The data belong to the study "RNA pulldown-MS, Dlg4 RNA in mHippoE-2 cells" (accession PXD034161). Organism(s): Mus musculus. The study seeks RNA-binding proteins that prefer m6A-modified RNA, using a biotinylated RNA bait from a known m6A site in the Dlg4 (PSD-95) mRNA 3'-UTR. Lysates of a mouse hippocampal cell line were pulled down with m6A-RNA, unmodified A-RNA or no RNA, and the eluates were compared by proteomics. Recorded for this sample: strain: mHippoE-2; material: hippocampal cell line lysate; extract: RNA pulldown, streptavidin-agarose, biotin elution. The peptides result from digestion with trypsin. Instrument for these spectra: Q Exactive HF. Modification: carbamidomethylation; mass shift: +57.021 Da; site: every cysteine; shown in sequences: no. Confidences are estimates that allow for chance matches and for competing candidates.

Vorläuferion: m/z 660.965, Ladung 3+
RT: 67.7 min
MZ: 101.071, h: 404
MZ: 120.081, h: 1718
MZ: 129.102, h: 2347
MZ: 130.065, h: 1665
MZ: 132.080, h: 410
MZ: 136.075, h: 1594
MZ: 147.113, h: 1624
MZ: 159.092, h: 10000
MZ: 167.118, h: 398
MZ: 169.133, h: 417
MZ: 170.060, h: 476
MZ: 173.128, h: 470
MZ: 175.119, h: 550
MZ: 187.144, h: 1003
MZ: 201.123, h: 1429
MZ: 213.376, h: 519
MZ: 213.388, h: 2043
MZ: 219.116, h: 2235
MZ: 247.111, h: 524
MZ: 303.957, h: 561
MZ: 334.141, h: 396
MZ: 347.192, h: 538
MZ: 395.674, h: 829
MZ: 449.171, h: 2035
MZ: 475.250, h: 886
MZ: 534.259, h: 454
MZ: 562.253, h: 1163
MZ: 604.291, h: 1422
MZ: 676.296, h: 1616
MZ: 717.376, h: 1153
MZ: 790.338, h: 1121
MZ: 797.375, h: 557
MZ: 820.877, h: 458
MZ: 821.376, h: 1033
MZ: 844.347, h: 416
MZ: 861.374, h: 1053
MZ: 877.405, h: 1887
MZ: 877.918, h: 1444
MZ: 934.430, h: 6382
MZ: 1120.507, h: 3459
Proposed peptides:
  M(ox)VSDINNAWGCLEQAEK (confidence 99%)
Chemical formula: C82H129N23O30S2 | Backbone bonds with an ion: 14 of 16 | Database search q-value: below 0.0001 | Residues whose order the peaks leave open: M1-V2, A15-E16
Assignments: 101.071 [immonium Q], 129.102 [y1-H2O], 147.113 [y1], 159.092 [immonium W], 219.116 [a2], 247.111 [b2], 334.141 [b3], 347.192 [y3], 449.171 [b4], 475.250 [y4], 534.259 [a5], 562.253 [b5], 604.291 [y5], 676.296 [b6], 717.376 [y6], 790.338 [b7], 797.375 [b8-CH4SO], 844.347 [b8-NH3], 861.374 [b8], 877.405 [y7], 934.430 [y8], 1120.507 [y9]